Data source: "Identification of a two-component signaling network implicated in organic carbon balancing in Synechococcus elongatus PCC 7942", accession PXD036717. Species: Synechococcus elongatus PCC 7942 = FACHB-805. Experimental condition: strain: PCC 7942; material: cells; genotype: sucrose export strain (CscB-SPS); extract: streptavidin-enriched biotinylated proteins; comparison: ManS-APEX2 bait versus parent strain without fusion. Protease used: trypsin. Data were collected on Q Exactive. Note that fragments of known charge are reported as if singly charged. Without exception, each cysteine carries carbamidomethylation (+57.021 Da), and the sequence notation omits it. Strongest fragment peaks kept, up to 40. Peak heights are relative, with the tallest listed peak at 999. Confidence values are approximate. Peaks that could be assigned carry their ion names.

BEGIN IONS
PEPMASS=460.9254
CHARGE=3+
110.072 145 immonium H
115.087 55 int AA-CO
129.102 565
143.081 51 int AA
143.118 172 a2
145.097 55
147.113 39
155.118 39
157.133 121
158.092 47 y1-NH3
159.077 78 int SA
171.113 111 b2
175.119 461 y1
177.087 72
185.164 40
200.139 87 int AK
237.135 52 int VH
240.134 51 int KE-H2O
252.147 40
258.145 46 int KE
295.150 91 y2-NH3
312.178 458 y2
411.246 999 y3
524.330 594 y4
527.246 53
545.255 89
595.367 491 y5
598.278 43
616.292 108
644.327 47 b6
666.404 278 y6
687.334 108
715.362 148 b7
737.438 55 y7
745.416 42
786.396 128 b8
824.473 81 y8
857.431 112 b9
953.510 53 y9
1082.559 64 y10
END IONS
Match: VAKEESAAAIVHR
Chance of being right: 0.99
Modified residues: none
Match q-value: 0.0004
Species: Synechococcus elongatus
Order taken from the database: V1-A2